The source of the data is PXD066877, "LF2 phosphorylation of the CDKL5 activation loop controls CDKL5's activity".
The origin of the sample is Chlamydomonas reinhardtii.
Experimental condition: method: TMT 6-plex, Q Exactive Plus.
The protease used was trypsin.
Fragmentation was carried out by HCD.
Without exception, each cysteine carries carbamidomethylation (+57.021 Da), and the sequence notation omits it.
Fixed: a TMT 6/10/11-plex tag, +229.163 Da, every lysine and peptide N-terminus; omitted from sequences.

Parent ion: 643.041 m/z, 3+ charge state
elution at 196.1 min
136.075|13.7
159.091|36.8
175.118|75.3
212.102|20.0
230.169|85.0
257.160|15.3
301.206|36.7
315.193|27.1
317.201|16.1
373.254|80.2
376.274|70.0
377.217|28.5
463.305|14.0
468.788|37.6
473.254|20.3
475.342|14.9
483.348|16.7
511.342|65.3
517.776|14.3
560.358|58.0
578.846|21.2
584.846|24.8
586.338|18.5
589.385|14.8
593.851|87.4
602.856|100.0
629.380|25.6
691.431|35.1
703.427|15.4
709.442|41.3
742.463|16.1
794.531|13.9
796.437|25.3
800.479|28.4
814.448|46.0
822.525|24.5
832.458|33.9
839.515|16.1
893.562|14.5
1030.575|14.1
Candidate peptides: {"APLPTLAPPLS[Phospho]PSK": 0.99}
Mods: phosphorylation on S11; Calculated mass: 1926.0997 Da; Intensity explained: 45%; Protein: Uncharacterized protein (CHLRE_14g630200v5, A0A2K3CYM6); Location: 618-631; Neutral mass: 1926.101 Da
Annotation: {"cleaved tag": 230.169, "b1": 301.206, "y4-H3PO4^2": 315.193, "y1": 376.274, "y2": 463.305, "y7-H3PO4^2": 468.788, "a3": 483.348, "b3": 511.342, "y7^2": 517.776, "y3": 560.358, "y4-H3PO4": 629.380, "b5-H2O": 691.431, "b5": 709.442, "y5-H3PO4": 742.463, "a6": 794.531, "b6": 822.525, "y6-H3PO4": 839.515, "b7": 893.562}